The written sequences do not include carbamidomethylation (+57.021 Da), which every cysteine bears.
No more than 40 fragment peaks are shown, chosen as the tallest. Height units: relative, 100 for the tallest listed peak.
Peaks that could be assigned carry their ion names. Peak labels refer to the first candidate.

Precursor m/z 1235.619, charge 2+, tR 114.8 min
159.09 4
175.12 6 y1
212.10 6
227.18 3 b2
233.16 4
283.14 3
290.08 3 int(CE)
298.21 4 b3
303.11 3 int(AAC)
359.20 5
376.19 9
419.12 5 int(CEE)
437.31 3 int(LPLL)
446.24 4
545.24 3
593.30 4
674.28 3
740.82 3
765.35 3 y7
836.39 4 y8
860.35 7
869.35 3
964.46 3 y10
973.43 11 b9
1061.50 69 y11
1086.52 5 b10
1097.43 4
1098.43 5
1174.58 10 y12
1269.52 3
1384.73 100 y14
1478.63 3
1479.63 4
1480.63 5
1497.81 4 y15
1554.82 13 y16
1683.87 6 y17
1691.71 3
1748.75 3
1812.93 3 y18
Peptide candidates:
1. LLAACEEEGLPLLPGAATASEAMR [0.99]
Modifications: only the fixed ones; Theoretical neutral mass: 2469.2243 Da; Explained intensity: 75%; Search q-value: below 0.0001; Taxon: Ruegeria pomeroyi; Precursor neutral mass: 2469.223 Da

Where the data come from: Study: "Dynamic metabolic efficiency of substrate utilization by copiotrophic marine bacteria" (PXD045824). The study covers Alteromonas macleodii and Ruegeria pomeroyi DSS-3. The proteins were cleaved with trypsin. The instrument in this experiment was Orbitrap Fusion.